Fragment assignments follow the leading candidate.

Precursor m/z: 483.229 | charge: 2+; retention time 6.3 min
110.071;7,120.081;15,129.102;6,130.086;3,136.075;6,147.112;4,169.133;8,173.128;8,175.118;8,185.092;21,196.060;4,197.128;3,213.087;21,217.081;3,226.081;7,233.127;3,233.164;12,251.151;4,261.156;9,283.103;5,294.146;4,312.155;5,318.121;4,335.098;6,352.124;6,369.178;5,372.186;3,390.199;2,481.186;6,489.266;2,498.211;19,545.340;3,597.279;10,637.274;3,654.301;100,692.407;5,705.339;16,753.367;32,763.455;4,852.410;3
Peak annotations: [(175.118, "y1 +R"), (498.211, "y3 +YC(cam)"), (597.279, "y4 +V"), (654.301, "y5 +G"), (753.367, "y6 +V"), (213.087, "b2 +DP"), (312.155, "b3 +V"), (369.178, "b4 +G"), (318.121, "y2-NH3"), (481.186, "y3-NH3"), (637.274, "y5-NH3"), (294.146, "b3-H2O"), (185.092, "a2"), (169.133, "int(PV-CO)"), (197.128, "int(PV)"), (136.075, "Y immonium")]
Peptide call: DPVGVYC(cam)R 99%
Mods: carbamidomethylation on C7 | Elemental formula: C41H64N12O13S | Calculated mass: 964.4437 Da | Matched intensity: 65% | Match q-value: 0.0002 | Measured neutral mass: 964.443 Da

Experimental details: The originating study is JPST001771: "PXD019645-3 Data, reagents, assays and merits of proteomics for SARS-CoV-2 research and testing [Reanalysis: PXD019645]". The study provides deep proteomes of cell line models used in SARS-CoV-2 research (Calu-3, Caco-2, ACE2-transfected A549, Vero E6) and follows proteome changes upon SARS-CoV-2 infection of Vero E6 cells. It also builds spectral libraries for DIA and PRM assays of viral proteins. Recorded for this sample: material: cells. Enzyme used for proteolysis: trypsin. Source instrument: Orbitrap Fusion Lumos.